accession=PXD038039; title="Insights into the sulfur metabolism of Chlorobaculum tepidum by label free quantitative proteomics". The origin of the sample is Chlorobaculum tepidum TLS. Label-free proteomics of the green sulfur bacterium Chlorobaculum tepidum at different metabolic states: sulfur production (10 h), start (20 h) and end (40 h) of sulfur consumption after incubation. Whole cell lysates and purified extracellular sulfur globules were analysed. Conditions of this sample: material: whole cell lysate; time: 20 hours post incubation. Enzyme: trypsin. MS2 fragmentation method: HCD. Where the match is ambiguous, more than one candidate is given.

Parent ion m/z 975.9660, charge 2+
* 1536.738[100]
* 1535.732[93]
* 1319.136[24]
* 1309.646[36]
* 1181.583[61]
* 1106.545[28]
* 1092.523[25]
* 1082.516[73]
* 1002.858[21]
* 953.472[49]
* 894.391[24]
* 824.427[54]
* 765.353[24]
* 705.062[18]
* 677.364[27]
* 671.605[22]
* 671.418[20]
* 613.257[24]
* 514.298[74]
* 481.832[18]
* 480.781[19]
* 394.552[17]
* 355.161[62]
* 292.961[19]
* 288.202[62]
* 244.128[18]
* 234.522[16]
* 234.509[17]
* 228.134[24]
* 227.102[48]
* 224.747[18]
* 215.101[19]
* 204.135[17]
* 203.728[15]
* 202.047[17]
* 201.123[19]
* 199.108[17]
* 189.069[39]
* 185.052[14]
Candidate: GMLNPEQVEEFYPELR (99%)
PTMs: none; Monoisotopic mass: 1949.9193 Da; Precursor error: -1.0 ppm; Share of listed intensity explained: 63%; Bond coverage: 10 of 15; Taxon: Chlorobaculum tepidum; Observed mass: 1949.917 Da
Annotated peaks: 189.069 b2, 199.108 int(PE-CO), 227.102 int(PE), 228.134 int(LN), 288.202 y2, 355.161 int(PEQ), 514.298 y4, 677.364 y5, 824.427 y6, 953.472 y7, 1082.516 y8, 1181.583 y9, 1309.646 y10, 1535.732 y12, 1536.738 y12 13C